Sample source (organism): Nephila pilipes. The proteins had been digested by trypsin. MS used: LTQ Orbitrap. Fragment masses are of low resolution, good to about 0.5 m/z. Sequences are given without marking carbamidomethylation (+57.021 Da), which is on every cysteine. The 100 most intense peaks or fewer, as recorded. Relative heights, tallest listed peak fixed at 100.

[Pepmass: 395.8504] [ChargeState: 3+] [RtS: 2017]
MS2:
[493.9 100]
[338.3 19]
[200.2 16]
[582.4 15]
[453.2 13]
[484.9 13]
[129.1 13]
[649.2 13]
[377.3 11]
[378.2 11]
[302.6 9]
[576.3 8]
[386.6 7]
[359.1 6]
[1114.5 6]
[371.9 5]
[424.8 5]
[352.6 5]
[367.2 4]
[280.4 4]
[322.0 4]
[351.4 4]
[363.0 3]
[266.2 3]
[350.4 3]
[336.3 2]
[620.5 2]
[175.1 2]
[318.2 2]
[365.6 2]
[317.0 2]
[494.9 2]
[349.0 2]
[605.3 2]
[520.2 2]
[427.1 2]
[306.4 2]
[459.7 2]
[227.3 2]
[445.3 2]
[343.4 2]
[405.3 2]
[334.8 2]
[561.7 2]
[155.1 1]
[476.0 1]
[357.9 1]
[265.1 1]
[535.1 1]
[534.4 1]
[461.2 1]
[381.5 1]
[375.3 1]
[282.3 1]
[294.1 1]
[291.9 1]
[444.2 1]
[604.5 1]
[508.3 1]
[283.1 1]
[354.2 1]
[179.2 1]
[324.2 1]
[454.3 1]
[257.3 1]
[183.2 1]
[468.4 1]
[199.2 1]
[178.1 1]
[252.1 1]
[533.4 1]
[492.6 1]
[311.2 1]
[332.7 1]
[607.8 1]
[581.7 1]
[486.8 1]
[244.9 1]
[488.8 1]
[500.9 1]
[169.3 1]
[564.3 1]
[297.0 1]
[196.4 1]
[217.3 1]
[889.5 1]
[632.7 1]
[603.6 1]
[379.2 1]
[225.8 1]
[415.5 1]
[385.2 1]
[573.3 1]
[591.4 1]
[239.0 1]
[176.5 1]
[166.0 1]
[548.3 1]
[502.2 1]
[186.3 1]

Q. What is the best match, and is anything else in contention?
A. AKPFCEDYR
Est. probability: 0.99
Alternatives: none found

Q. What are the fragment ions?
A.
y_7++ 493.9
y_2 338.3
b_2 200.2
y_4 582.4
y_3 453.2
y_7-H2O++ 484.9
b_5++ 302.6
y_8 1114.5
y_5++ 371.9
b_7++ 424.8
b_6++ 367.2
y_1 175.1
y_3 13C 454.3